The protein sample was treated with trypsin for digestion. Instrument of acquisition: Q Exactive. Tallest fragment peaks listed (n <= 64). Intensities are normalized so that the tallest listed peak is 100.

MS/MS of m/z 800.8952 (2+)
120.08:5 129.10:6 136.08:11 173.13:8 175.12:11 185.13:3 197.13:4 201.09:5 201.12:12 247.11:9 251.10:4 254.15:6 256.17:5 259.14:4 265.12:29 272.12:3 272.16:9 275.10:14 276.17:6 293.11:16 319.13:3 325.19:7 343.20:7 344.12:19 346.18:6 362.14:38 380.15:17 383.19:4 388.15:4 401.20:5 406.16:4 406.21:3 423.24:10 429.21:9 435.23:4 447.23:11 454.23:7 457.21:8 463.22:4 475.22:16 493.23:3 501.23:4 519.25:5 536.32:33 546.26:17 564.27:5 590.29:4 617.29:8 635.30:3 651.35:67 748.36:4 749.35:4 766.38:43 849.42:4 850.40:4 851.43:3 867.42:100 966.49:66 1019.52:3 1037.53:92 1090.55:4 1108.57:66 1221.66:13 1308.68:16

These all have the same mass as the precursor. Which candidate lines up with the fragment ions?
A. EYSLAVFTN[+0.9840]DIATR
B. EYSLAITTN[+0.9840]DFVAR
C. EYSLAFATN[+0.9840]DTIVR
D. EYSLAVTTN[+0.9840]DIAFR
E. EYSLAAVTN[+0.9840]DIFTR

Option: E; peptide: EYSLAAVTN[+0.9840]DIFTR.

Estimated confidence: confident, 99%
Fragment annotation: 120.08 = immonium F, 136.08 = immonium Y, 173.13 = internal SL-CO, 175.12 = y(1), 185.13 = internal LA, 201.12 = internal SL, 251.10 = internal YS, 254.15 = internal SLA-H2O, 256.17 = internal LAA, 259.14 = y(2)-NH3, 265.12 = a(2), 272.16 = internal SLA, 275.10 = b(2)-H2O, 276.17 = y(2), 293.11 = b(2), 343.20 = internal SLAA, 362.14 = b(3)-H2O, 380.15 = b(3), 406.21 = y(3)-NH3, 423.24 = y(3), 475.22 = b(4)-H2O, 493.23 = b(4), 536.32 = y(4), 546.26 = b(5)-H2O, 564.27 = b(5), 617.29 = b(6)-H2O, 635.30 = b(6), 651.35 = y(5), 748.36 = y(6)-H2O, 749.35 = y(6)-NH3, 766.38 = y(6), 849.42 = y(7)-H2O, 850.40 = y(7)-NH3, 867.42 = y(7), 966.49 = y(8), 1019.52 = y(9)-H2O, 1037.53 = y(9), 1090.55 = y(10)-H2O, 1108.57 = y(10), 1221.66 = y(11), 1308.68 = y(12)